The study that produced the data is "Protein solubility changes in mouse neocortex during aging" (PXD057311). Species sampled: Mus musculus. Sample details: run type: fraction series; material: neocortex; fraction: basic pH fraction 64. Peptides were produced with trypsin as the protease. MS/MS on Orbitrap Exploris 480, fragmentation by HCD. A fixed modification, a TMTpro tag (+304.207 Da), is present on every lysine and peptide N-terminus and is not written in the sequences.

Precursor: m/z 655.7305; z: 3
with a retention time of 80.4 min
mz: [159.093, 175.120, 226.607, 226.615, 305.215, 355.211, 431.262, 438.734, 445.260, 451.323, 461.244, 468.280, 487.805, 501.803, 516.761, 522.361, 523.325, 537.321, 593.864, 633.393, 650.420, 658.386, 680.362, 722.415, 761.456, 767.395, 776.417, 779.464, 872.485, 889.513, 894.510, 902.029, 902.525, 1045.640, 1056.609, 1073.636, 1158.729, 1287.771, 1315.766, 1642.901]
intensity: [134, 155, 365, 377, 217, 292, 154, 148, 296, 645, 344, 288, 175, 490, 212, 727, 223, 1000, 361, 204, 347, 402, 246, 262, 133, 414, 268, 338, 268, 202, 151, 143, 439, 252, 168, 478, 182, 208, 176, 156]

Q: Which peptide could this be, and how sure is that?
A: RVAEELALEQAK 0.99

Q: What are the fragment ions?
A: 305.215 [cleaved tag], 445.260 [b5(2+)], 451.323 [y1], 501.803 [b6(2+)], 522.361 [y2], 537.321 [b7(2+)], 593.864 [b8(2+)], 633.393 [y3-NH3], 650.420 [y3], 658.386 [b9(2+)], 722.415 [b10(2+)], 761.456 [y4-H2O], 779.464 [y4], 872.485 [b5-NH3], 889.513 [b5], 1045.640 [a7], 1056.609 [b7-NH3], 1073.636 [b7], 1287.771 [a9], 1315.766 [b9]